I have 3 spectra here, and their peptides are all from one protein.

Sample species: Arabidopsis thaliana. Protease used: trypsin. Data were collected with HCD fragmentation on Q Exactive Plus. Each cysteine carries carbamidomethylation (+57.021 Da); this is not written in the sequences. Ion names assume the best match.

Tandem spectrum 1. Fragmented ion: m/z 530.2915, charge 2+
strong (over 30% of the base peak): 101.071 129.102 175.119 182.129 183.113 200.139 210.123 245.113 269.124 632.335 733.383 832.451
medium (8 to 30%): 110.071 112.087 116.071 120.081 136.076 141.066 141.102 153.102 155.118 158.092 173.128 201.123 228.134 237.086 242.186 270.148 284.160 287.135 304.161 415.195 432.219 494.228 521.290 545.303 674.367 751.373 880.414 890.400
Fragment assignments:
175.119  y1+ +R
304.161  y2+ +E
432.219  y3+ +Q
545.303  y4+ +L
632.335  y5+ +S
733.383  y6+ +T
832.451  y7+ +V
228.134  b2+ +QV
158.092  y1-NH3+
287.135  y2-NH3+
415.195  y3-NH3+
210.123  b2-H2O+
101.071  a1+
200.139  a2+
521.290  precursor-H2O++
173.128  internal VT-CO
183.113  internal VT-H2O
201.123  internal VT
112.087  imm(R-NH3)
Assignment: QVVTSLQER (0.99)

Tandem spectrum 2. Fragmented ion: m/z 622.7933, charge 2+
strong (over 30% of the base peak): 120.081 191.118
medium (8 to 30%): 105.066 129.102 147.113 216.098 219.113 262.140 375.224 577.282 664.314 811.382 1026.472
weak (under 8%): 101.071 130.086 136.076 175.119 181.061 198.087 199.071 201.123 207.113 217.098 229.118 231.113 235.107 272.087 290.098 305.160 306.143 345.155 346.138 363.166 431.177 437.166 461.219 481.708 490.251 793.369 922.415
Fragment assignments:
147.113  y1+ +K
262.140  y2+ +D
375.224  y3+ +L
490.251  y4+ +D
577.282  y5+ +S
664.314  y6+ +S
811.382  y7+ +F
1026.472  y9+ +SQ
219.113  b2+ +AF
306.143  b3+ +S
129.102  y1-H2O+
130.086  y1-NH3+
793.369  y7-H2O+
922.415  y8-NH3+
461.219  y8-H2O++
191.118  a2+
198.087  internal SQ-H2O
201.123  internal DL-CO
207.113  internal FS-CO
216.098  internal SQ
217.098  internal FS-H2O
229.118  internal DL
235.107  internal FS
272.087  internal SSD-H2O
290.098  internal SSD
345.155  internal FSQ-H2O
363.166  internal FSQ
431.177  internal SDLD
437.166  internal FSSD
101.071  imm(Q)
120.081  imm(F)
Assignment: AFSQFSSDLDK (0.99)

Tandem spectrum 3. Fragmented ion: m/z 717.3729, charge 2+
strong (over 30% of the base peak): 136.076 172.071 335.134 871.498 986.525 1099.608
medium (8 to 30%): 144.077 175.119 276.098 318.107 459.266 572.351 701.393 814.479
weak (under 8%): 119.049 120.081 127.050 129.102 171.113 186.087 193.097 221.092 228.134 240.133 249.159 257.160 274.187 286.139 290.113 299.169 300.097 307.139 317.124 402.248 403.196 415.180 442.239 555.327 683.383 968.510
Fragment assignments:
175.119  y1+ +R
274.187  y2+ +V
402.248  y3+ +Q
459.266  y4+ +G
572.351  y5+ +I
701.393  y6+ +E
814.479  y7+ +L
871.498  y8+ +G
986.525  y9+ +D
1099.608  y10+ +L
172.071  b2+ +NG
335.134  b3+ +Y
257.160  y2-NH3+
442.239  y4-NH3+
555.327  y5-NH3+
683.383  y6-H2O+
968.510  y9-H2O+
317.124  b3-H2O+
318.107  b3-NH3+
144.077  a2+
307.139  a3+
171.113  internal GL
186.087  internal GQ
193.097  internal GY-CO
221.092  internal GY
228.134  internal QV
286.139  internal LDG
299.169  internal IGQ
415.180  internal DGLE
136.076  imm(Y)
Assignment: NGYLDGLEIGQVR (0.99)

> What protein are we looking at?
ATP synthase subunit alpha, chloroplastic (atpA, P56757).

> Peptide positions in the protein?
QVVTSLQER (208-216), AFSQFSSDLDK (395-405), NGYLDGLEIGQVR (443-455).

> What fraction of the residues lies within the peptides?
The covered part amounts to 33 of 507 residues (7%).